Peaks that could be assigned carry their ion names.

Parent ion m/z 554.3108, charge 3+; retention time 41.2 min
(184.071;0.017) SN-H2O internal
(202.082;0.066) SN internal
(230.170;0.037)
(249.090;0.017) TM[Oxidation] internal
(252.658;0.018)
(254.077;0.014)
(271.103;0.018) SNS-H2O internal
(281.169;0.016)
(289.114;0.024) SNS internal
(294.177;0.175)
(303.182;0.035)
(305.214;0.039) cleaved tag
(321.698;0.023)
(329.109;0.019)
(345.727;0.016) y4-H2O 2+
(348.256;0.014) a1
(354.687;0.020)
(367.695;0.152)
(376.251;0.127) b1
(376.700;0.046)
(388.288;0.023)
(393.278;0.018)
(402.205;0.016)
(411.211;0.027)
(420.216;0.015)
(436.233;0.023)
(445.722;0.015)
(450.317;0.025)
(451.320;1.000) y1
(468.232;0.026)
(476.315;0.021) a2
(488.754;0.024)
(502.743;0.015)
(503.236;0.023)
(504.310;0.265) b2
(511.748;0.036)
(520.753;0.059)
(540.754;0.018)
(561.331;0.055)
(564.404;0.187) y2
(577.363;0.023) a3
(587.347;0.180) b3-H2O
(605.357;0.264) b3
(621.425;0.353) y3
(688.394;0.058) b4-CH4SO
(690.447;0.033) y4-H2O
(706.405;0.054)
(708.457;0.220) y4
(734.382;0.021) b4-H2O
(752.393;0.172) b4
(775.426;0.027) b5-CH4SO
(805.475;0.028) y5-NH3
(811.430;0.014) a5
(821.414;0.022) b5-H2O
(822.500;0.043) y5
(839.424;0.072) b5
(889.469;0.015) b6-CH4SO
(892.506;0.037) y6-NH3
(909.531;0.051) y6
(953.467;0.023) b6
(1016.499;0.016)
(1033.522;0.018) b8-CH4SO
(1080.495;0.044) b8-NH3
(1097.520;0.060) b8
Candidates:
1. [TMTpro]-AQTM[Oxidation]SNSGIK[TMTpro], probability 99%
Modifications: a TMTpro tag on the N-terminus, oxidation on M4 and a TMTpro tag on K10
Calculated monoisotopic mass: 1659.9111 Da
Error: -0.3 ppm
Order taken from the database: none

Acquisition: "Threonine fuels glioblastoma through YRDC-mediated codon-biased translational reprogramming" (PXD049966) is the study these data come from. Sample species: Homo sapiens. Conditions of this sample: strain: GSC456; material: glioblastoma stem cells; health: glioblastoma; fraction: 04. Proteolysis: trypsin. The instrument was Orbitrap Fusion Lumos, and the fragmentation method was HCD.